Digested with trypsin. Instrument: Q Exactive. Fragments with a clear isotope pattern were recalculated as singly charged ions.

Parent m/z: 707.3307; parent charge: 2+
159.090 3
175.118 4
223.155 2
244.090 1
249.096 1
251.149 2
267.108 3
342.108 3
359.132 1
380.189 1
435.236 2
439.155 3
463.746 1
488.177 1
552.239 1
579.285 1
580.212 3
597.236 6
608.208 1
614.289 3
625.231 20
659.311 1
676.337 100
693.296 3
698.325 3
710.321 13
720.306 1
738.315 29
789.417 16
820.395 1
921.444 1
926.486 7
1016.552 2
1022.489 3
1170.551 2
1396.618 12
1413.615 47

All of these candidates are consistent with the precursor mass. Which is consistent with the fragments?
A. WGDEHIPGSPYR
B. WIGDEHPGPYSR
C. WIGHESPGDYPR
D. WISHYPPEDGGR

WGDEHIPGSPYR, option A.

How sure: 99%
Peak labels:
m/z 676.337: y6+
m/z 738.315: b6+
m/z 625.231: b5+
m/z 789.417: y7+
m/z 710.321: a6+
m/z 926.486: y8+
m/z 597.236: a5+
m/z 175.118: y1+
m/z 159.090: imm. W
m/z 698.325: p-H2O++
m/z 614.289: y11++
m/z 439.155: int(GDEH)
m/z 267.108: int(EH)
m/z 435.236: y3+
m/z 1170.551: y10+
m/z 251.149: int(HI)
m/z 223.155: int(HI-CO)
m/z 579.285: y5+
m/z 463.746: y8++
m/z 720.306: b6-H2O+
m/z 359.132: b3+
m/z 249.096: int(EH-H2O)
m/z 380.189: int(EHI)
m/z 488.177: b4+
m/z 659.311: y6-NH3+